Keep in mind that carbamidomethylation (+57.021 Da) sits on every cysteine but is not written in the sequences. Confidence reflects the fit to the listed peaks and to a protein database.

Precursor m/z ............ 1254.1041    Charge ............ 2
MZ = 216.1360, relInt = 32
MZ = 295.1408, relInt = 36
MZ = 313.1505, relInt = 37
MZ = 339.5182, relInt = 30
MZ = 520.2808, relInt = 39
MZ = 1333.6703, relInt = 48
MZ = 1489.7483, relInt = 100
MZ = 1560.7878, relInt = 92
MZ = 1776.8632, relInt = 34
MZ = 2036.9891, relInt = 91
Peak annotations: y4 at 520.28, y13 at 1333.67, y15 at 1489.75, y16 at 1560.79, y18 at 1776.86, y20 at 2036.99, int. PTN-H2O at 295.14, int. PTN at 313.15
Putative IDs:
  ASPTNPYSEAGVDTAAGDLAVELMK	0.90
PTMs: none
Formula: C107H171N27O40S
Calculated mass: 2506.1897 Da
Intensity explained: 89%
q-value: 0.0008
Protein match: Phosphoribosylformylglycinamidine cyclo-ligase (purM, A0AAJ6APH3)
Protein positions: 3-27
Neutral mass: 2506.194 Da
Cleavage: one end was not made by the enzyme

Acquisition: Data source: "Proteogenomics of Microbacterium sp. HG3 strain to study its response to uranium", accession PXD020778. Origin (species): Microbacterium sp. Sample details: strain: HG3. Digest: trypsin. Spectra from Q Exactive HF.